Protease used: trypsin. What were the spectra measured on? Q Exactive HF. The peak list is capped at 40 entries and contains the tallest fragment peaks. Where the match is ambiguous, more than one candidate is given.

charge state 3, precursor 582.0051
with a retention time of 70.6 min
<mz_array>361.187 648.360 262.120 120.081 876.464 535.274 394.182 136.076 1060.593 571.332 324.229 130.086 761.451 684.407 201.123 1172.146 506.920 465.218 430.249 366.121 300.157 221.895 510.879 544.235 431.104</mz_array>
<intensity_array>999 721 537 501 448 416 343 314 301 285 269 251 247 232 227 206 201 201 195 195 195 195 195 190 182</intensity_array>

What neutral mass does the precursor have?
Mass (neutral) 1742.993 Da, computed as (m/z − 1.00728) × 3.

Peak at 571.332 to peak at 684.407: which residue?
The step is 113.075; leucine or isoleucine (L/I) has residue mass 113.084 and matches it.

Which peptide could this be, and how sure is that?
FNVIPILADILSDSVK (almost certain)

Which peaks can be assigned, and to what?
- b3, 361.187
- y6, 648.360
- b2, 262.120
- immonium F, 120.081
- y8, 876.464
- y5, 535.274
- y10, 1060.593
- b5, 571.332
- int. IPI, 324.229
- y1-NH3, 130.086
- y7, 761.451
- b6, 684.407
- int. LS, 201.123
- int. LAD, 300.157

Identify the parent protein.
ATPase V1 complex subunit H C-terminal domain-containing protein (GEV33_011459, A0A8J6L530, Tenebrio molitor), residues 282 to 297.

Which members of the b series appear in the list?
b2, b3, b5 and b6.

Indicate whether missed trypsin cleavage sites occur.
No missed cleavages.